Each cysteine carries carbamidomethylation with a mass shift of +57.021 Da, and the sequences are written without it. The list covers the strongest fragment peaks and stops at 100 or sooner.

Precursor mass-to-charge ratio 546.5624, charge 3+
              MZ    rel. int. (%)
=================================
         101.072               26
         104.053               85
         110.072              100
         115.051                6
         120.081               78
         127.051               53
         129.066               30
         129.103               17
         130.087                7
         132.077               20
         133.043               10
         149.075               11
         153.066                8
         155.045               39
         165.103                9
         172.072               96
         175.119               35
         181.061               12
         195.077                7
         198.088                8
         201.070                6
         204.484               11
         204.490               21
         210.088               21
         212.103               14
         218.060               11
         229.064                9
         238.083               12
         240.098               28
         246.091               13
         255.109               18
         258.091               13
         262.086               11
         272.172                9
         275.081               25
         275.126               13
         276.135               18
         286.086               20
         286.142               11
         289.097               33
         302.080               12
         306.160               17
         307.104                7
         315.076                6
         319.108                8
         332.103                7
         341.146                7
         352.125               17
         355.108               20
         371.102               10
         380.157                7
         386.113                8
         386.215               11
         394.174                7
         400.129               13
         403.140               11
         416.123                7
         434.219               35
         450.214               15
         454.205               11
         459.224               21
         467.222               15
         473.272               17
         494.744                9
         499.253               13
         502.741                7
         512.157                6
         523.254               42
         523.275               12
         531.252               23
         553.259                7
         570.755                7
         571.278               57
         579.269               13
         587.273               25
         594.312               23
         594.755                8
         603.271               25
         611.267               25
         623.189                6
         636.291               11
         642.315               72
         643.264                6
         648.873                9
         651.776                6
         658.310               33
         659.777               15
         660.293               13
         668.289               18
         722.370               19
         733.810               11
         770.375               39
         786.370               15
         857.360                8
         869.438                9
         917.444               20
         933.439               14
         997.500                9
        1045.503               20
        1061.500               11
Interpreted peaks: {"y1 +R": 175.119, "y2 +M": 306.160, "y3 +Q": 434.219, "y4 +H": 571.278, "y4(2+)": 286.142, "y5 +A": 642.315, "y6 +Q": 770.375, "y7 +F": 917.444, "y7(2+)": 459.224, "y8(2+) +A": 494.744, "y9 +G": 1045.503, "y9(2+)": 523.254, "y10(2+) +C": 603.271, "y11(2+) +N": 660.293, "y12(2+) +M(+15.99)": 733.810, "b2 +GN": 172.072, "b3 +M(+15.99)": 319.108, "y10-NH3(2+)": 594.755, "y11-NH3(2+)": 651.776, "b2-NH3": 155.045, "b3-CH4SO": 255.109, "b3-NH3": 302.080, "b4-NH3": 416.123, "int GA": 129.066, "int CG": 218.060, "int NM(+15.99)": 262.086, "int NC": 275.081, "int FQ": 276.135, "int CGA": 289.097, "int NCG": 332.103, "int NCGA": 403.140, "Imm-Q": 101.072, "Imm-M": 104.053, "Imm-H": 110.072, "Imm-F": 120.081, "Imm-C(cam)": 133.043}
Peptide: GNM(+15.99)NCGAFQAHQMR
Estimated confidence: 99%
Next best: none
PTMs: oxidation on M3
Calculated monoisotopic mass: 1636.6657 Da
Backbone bonds with an ion: 12 of 13
Protein match: E3 ubiquitin-protein ligase TRIM33 (TRIM33, Q9UPN9)
Observed mass: 1636.665 Da
Order not shown by the fragments: G1-N2

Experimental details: The sample derives from Homo sapiens. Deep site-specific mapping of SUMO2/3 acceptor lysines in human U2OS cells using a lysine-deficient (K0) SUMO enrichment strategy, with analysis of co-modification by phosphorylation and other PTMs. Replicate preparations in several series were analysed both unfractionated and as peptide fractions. Recorded for this sample: strain: U2OS; material: cells; method: Q Exactive HF; fraction: F2. Cleaved with trypsin. Precursors were fragmented using HCD.